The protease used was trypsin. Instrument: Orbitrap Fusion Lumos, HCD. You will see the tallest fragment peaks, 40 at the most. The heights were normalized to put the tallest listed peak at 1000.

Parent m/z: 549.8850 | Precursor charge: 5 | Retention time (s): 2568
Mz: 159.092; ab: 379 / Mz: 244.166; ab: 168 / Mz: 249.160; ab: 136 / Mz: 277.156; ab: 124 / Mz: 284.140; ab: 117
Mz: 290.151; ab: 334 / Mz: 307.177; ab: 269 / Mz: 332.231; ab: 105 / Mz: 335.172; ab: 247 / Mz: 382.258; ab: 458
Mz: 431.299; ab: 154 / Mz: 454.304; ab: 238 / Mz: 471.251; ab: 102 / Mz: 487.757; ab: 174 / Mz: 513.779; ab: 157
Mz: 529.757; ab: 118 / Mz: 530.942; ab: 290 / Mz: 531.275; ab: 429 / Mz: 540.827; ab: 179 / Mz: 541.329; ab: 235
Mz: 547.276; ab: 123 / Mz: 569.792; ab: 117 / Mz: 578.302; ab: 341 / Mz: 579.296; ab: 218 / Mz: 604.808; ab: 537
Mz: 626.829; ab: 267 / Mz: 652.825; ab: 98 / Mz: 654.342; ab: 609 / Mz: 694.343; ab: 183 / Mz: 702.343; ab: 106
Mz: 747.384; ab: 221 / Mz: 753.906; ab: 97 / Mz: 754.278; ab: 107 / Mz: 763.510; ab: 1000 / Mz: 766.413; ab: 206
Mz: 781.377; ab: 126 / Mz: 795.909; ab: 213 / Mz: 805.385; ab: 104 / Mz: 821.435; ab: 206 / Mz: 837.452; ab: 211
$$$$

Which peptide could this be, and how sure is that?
{"VKHWITFNEPWVFSHAGYDVGKK": "very strong"}

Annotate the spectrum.
332.231 is y3; 431.299 is y4; 766.413 is y7; 837.452 is y8; 487.757 is y9++; 531.275 is y10++; 604.808 is y11++; 654.342 is y12++; 747.384 is y13++; 795.909 is y14++; 530.942 is y14+++; 513.779 is b8++; 578.302 is b9++; 626.829 is b10++; 569.792 is b9-NH3++; 284.140 is int(PW); 159.092 is imm. W
Another precursor seems to contribute: DEWHADLSFEDGVK, charge 3, m/z 549.91; its peaks: 547.276 is y5; 694.343 is y6; 754.278 is b6; 781.377 is y7